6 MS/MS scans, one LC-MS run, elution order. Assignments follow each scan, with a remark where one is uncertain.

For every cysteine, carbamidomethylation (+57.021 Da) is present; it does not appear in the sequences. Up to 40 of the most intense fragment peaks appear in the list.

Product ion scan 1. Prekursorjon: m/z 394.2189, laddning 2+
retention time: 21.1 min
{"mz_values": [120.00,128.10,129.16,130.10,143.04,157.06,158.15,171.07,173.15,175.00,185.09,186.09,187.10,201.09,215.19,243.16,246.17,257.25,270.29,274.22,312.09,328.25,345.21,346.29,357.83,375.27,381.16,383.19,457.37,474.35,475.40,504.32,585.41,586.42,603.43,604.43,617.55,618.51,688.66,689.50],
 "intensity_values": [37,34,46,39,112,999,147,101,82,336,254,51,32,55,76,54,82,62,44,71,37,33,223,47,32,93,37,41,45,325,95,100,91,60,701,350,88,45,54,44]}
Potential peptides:
* ALEEAVR [90%]
Mods: none
Molecular formula: C33H58N10O12
Calculated monoisotopic mass: 786.4236 Da
From protein: Lon protease (lon, A0AAX3WQH4)
Stretches of unproven order: A1-L2
Peak annotations: 175.00 -> y1, 274.22 -> y2, 345.21 -> y3, 474.35 -> y4, 603.43 -> y5, 185.09 -> b2, 257.25 -> y2-NH3, 328.25 -> y3-NH3, 457.37 -> y4-NH3, 157.06 -> a2, 585.41 -> a6 or y5-H2O, 475.40 -> y4 M+1, 604.43 -> y5 M+1

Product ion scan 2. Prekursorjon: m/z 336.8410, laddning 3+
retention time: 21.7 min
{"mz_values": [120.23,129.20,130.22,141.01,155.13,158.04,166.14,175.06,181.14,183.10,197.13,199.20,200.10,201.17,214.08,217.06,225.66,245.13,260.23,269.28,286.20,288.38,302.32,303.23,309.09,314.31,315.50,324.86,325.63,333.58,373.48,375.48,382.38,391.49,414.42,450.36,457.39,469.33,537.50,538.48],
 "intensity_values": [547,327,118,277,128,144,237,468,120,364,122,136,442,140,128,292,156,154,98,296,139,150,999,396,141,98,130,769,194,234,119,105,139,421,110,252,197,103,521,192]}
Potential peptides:
* NLDESFKR [90%]
Mods: none
Molecular formula: C43H69N13O15
Calculated monoisotopic mass: 1007.5036 Da
Stretches of unproven order: N1-L2, D3-E4, F6-K7
Peak annotations: 175.06 -> y1, 450.36 -> y3, 537.50 -> y4, 269.28 -> y4^2, 391.49 -> y6^2, 286.20 -> y2-NH3, 200.10 -> a2, 120.23 -> immonium F, 538.48 -> y4 M+1

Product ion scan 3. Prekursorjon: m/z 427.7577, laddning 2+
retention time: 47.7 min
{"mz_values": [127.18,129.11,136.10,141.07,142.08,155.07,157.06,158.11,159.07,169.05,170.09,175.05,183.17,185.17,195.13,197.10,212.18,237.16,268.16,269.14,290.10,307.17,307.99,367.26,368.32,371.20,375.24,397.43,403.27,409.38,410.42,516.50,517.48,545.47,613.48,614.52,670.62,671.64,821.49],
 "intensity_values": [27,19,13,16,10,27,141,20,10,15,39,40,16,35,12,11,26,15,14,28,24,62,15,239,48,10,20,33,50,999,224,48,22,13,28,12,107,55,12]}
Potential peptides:
* ALGPLIDR [95%]
Mods: none
Molecular formula: C38H67N11O11
Calculated monoisotopic mass: 853.5022 Da
Stretches of unproven order: A1-L2
Peak annotations: 175.05 -> y1, 290.10 -> y2, 403.27 -> y3, 516.50 -> y4, 613.48 -> y5, 307.17 -> y5^2, 670.62 -> y6, 185.17 -> b2, 157.06 -> a2 or y1-H2O, 517.48 -> y4 M+1, 614.52 -> y5 M+1, 671.64 -> y6 M+1

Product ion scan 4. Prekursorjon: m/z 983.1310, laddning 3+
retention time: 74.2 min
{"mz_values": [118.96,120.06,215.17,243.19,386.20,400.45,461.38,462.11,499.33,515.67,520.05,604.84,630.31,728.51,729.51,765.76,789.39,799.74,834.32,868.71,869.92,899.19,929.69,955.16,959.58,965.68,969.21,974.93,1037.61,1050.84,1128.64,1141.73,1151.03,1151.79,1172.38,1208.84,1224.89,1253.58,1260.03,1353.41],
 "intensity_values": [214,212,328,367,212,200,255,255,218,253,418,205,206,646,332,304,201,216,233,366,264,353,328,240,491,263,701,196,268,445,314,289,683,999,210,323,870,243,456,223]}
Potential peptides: none found

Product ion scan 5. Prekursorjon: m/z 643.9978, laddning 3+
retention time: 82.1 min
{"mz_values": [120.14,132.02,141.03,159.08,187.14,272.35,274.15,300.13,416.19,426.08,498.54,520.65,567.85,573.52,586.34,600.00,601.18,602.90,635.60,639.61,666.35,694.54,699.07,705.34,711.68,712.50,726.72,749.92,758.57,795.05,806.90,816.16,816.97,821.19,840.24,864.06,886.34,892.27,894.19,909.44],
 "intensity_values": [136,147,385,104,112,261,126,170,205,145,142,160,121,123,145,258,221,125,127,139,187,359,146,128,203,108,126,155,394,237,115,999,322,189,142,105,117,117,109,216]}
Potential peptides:
* LWDQGADWLREAGATIK [80%]
* something else [20%]
Peak annotations: 666.35 -> y12^2, 694.54 -> y13^2, 758.57 -> y14^2, 816.16 -> y15^2, 909.44 -> y16^2, 300.13 -> b2, 159.08 -> immonium W

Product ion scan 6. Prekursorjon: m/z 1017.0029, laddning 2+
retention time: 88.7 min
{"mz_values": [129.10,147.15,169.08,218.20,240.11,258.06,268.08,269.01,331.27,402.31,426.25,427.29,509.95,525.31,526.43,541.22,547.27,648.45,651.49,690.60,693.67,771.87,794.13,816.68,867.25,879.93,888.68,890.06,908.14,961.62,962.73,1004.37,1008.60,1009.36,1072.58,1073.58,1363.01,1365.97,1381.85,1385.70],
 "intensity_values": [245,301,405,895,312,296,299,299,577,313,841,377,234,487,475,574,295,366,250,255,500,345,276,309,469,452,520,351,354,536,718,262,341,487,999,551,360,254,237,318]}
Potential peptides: unassigned

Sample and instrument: The sample was taken from Methylorubrum extorquens PA1. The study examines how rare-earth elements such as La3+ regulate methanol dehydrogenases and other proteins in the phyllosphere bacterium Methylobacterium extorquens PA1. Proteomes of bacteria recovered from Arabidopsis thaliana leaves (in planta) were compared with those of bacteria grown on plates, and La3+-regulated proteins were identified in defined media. Experimental condition: strain: PA1; material: bacterial cells. The protease used was trypsin. Acquisition details: instrument Orbitrap Fusion, fragmentation HCD. Fragment m/z values are accurate only to about 0.5.